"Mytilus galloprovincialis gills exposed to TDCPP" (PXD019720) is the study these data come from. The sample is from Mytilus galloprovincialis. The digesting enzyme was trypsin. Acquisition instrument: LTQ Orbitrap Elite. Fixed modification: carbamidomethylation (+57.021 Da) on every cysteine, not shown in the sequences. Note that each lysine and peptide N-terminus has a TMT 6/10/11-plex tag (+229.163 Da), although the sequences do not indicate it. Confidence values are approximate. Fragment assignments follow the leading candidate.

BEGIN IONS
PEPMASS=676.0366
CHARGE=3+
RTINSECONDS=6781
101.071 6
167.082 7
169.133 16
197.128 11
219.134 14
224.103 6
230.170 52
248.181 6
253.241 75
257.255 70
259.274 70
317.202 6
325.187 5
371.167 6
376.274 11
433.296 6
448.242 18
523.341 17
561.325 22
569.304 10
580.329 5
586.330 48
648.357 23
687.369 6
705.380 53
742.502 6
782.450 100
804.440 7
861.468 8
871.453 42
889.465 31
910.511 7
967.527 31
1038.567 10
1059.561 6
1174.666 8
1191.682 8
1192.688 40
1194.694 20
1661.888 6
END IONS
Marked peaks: 586.330: y5; 782.450: y7 +PV; 910.511: y8 +Q; 967.527: y9 +G; 1038.567: y10 +A; 317.202: b1 +S; 448.242: b2 +M; 561.325: b3 +I; 648.357: b4 +S; 705.380: b5 +G; 889.465: b7 +PS; 1059.561: b9 +VA; 569.304: y5-NH3; 687.369: b5-H2O; 871.453: b7-H2O; 861.468: a7; 169.133: int. PV-CO; 197.128: int. PV; 325.187: int. QPV; 101.071: Q immonium; 230.170: tag ion
Peptide: SMISGPSVAGQPVPVQSR
Chance of being right: 99%
PTMs: only the fixed ones; Molecular formula: C84[13C]4H149N24[15N]O27S; Theoretical neutral mass: 2025.0880 Da; Mass error: -0.0 ppm; Explained intensity: 57%; Protein match: Ubiquitin-like domain-containing protein (MGAL_10B019503, A0A8B6FCP3); Protein positions: 851-868; Species: Mytilus galloprovincialis; Neutral mass: 2025.088 Da; Residues whose order the peaks leave open: P6-S7, P12-V13, P14-R18